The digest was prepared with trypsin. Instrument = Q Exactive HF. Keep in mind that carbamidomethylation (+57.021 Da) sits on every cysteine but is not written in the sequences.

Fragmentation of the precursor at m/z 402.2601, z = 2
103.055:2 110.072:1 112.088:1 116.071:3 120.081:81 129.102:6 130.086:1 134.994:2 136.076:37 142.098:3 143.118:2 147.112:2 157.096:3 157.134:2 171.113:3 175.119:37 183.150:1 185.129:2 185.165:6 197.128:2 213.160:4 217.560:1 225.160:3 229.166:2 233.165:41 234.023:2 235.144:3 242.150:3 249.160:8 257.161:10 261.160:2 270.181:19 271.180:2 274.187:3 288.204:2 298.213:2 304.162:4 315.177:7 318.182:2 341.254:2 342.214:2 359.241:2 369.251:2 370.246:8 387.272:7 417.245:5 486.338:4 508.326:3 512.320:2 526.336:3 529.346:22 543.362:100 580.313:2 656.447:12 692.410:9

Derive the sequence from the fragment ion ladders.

A precursor at m/z 402.2601 with charge 2+ means a neutral mass of 802.506 Da.

y series, read from the C-terminus, starting from water plus a proton (19.018):
y1 175.119: +156.101 = R
y2 274.187: +99.068 = V
y3 387.272: +113.085 = L/I
y4 486.338: +99.066 = V
y5 543.362: +57.024 = G
y6 656.447: +113.085 = L/I
The gap from the last y ion to the whole peptide (MH+) is 147.07, which corresponds to F

For the b series, read from the N-terminus and start from a proton (1.007):
b2 261.160: +260.153 = a gap that fits F + L/I (order open)
b3 318.182: +57.022 = G
b4 417.245: +99.063 = V
From the final b ion to the whole peptide (MH+ minus water): 368.26 = a stretch of undetermined residues

The matched peptide is FIGVLVR, calculated mass 802.507 Da. The masses do not tell L from I, so that choice is not read from the ladders.

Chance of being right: 99%
Explained peaks: R-NH3 immonium (112.09), F immonium (120.08), GV-CO internal (129.10), IG-CO internal (143.12), GV internal (157.10), IG internal (171.11), y1 (175.12), VL-CO internal (185.17), VL internal (213.16), a2 (233.17), y2-NH3 (257.16), b2 (261.16), IGV internal (270.18), y2 (274.19), b3 (318.18), GVLV internal (369.25), y3-NH3 (370.25), y3 (387.27), b4 (417.25), y4 (486.34), b5-H2O (512.32), y5-NH3 (526.34), y5 (543.36), y6 (656.45)